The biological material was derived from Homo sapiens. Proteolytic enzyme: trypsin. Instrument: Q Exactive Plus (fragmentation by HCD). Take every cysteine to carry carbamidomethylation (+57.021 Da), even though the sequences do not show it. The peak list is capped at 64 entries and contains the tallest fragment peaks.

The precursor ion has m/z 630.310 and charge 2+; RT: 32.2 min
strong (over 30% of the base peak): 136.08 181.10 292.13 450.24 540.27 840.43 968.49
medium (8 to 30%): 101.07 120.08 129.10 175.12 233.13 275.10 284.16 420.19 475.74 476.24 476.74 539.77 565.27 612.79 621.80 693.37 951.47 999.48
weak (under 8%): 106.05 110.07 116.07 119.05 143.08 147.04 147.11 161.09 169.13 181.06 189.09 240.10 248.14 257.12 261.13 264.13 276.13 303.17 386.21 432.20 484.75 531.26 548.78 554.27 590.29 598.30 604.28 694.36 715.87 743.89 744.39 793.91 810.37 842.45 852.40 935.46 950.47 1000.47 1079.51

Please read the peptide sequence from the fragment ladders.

With m/z 630.310 and charge 2+, the precursor has a neutral mass of 1258.605 Da.

y ladder, read from the C-terminal end, beginning with water plus a proton (19.018):
y1 175.12: +156.10 = R
y2 303.17: +128.05 = Q
y3 450.24: +147.07 = F
y4 565.27: +115.03 = D
y5 693.37: +128.10 = K
y6 840.43: +147.06 = F
y7 968.49: +128.06 = Q
Step from the last y ion to MH+: 291.12 = tentatively Q + Y, order unknown

With a proton (1.007) as the starting point, the b ladder from the N-terminus reads:
b2 292.13: +291.12 = tentatively Q + Y, order unknown
b3 420.19: +128.06 = Q
b? 810.37: +390.18 = an open gap
What is left from the last b ion to MH+ less water: 431.23 = an open gap

Together the steps give [291.12]QFKDFQR, with each open stretch written as its mass.

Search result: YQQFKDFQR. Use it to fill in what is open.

- YQ: calculated 291.122, observed 291.12
The whole peptide comes to 1258.609 Da, against 1258.605 measured.

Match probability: 0.99
Peak labels:
- 101.07: immonium Q
- 120.08: immonium F
- 136.08: immonium Y
- 175.12: y1
- 248.14: QF-28 internal
- 257.12: QQ internal
- 264.13: a2
- 275.10: b2-17
- 276.13: QF internal
- 292.13: b2
- 303.17: y2
- 420.19: b3
- 450.24: y3
- 475.74: y7-18^2
- 476.24: y7-17^2
- 484.75: y7^2
- 539.77: y8-18^2
- 540.27: y8-17^2
- 548.78: y8^2
- 565.27: y4
- 621.80: parent-17^2
- 693.37: y5
- 810.37: b6
- 840.43: y6
- 951.47: y7-17
- 968.49: y7